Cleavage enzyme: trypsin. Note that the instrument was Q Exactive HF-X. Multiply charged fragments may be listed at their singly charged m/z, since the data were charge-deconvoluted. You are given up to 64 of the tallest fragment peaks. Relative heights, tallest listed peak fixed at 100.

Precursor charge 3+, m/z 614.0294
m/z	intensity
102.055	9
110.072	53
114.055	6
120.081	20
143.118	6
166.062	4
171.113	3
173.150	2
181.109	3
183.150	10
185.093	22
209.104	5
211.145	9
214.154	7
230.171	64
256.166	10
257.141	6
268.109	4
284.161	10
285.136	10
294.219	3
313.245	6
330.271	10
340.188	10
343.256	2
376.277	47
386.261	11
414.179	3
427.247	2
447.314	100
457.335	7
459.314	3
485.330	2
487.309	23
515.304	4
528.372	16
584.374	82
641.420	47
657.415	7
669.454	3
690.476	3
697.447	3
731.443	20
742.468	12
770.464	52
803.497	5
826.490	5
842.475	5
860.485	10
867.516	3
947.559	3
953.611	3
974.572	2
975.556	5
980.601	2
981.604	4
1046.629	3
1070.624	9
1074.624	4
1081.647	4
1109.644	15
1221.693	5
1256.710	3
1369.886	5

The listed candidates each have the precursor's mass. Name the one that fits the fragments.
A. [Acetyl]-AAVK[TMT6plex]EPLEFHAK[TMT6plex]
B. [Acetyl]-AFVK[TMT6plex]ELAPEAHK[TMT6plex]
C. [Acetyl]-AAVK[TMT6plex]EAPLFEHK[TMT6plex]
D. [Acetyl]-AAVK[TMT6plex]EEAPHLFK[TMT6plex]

Chosen: A ([Acetyl]-AAVK[TMT6plex]EPLEFHAK[TMT6plex]). The number of matched b and y ions is 15 for A, 4 for B, 7 for C and 7 for D.

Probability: 99%
Fragment matches:
| m/z | ion |
|---|---|
| 376.277 | y1 |
| 447.314 | y2 |
| 584.374 | y3 |
| 731.443 | y4 |
| 860.485 | y5 |
| 1070.624 | y7 |
| 114.055 | b1 |
| 185.093 | b2 |
| 284.161 | b3 |
| 641.420 | b4 |
| 770.464 | b5 |
| 867.516 | b6 |
| 980.601 | b7 |
| 1109.644 | b8 |
| 1256.710 | b9 |
| 842.475 | y5-H2O |
| 256.166 | a3 |
| 742.468 | a5 |
| 1081.647 | a8 |
| 143.118 | AV-CO internal |
| 171.113 | AV internal |
| 181.109 | HA-CO internal |
| 183.150 | PL-CO internal |
| 209.104 | HA internal |
| 211.145 | PL internal |
| 257.141 | FH-CO internal |
| 285.136 | FH internal |
| 340.188 | EPL internal |
| 414.179 | EFH internal |
| 457.335 | VK[TMT6plex] internal |
| 459.314 | K[TMT6plex]E-CO internal |
| 487.309 | K[TMT6plex]E internal |
| 528.372 | AVK[TMT6plex] internal |
| 657.415 | AVK[TMT6plex]E internal |
| 697.447 | K[TMT6plex]EPL internal |
| 102.055 | imm E |
| 110.072 | imm H |
| 120.081 | imm F |
| 230.171 | whole tag |